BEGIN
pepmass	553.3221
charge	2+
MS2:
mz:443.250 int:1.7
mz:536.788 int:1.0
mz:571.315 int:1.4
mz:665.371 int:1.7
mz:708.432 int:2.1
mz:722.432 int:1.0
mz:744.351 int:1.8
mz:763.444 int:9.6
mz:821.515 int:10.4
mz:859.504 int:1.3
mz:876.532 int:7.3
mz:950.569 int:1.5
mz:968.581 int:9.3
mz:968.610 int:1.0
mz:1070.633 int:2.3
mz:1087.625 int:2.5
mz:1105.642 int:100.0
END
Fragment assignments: 1105.642 is prec; 821.515 is y6; 968.581 is y7; 708.432 is y5; 950.569 is y7-H2O
Peptide: HFLVK(hib)FTK
Chance of being right: 0.25
Other possibilities: HFLVKFTK(hib) (prob. 0.15)
Observed mass: 1104.630 Da

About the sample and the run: Species: Mus musculus. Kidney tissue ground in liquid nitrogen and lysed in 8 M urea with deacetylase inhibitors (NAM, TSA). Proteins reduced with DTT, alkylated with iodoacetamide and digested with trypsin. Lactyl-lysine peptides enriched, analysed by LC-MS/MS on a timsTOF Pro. Recorded for this sample: material: kidney. The proteins had been digested by trypsin. For these measurements the instrument was timsTOF Pro. Note that fragments of known charge are reported as if singly charged.